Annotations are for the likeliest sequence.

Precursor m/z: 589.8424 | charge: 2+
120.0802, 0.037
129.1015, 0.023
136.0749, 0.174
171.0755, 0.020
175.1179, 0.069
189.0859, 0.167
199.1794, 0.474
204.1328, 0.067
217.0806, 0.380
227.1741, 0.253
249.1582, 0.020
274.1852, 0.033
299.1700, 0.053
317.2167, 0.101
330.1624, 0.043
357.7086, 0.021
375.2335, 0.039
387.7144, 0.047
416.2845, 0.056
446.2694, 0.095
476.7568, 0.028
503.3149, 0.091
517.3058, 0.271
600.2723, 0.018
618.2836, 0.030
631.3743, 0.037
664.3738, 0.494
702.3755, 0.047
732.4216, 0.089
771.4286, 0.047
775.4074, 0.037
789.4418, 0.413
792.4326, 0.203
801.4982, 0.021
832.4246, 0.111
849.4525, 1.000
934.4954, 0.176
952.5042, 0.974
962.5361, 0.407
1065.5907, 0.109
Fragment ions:
| m/z | ion |
|---|---|
| 129.1015 | y1-H2O |
| 136.0749 | immonium Y |
| 199.1794 | a2 |
| 204.1328 | y2 |
| 227.1741 | b2 |
| 317.2167 | y3 |
| 357.7086 | y7-H2O(2+) |
| 416.2845 | y4 |
| 476.7568 | y9(2+) |
| 503.3149 | y5 |
| 631.3743 | y6 |
| 732.4216 | y7 |
| 771.4286 | y8-H2O |
| 789.4418 | y8 |
| 934.4954 | y9-H2O |
| 952.5042 | y9 |
| 1065.5907 | y10 |
Call: ILYGTQSVLGK 99%
Mods: none
Chemical formula: C54H91N13O16
Monoisotopic mass: 1177.6707 Da
Precursor error: -0.4 ppm
Explained intensity: 46%
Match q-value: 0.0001
Neutral mass: 1177.670 Da
Order not fixed by the main ion series: G10-K11

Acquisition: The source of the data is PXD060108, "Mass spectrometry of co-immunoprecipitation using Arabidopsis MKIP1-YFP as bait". Taxon: Arabidopsis thaliana. The sample was digested using trypsin. Instrument: Q Exactive. The peak lists were processed by MaxQuant, which moves fragments of known charge to their 1+ m/z.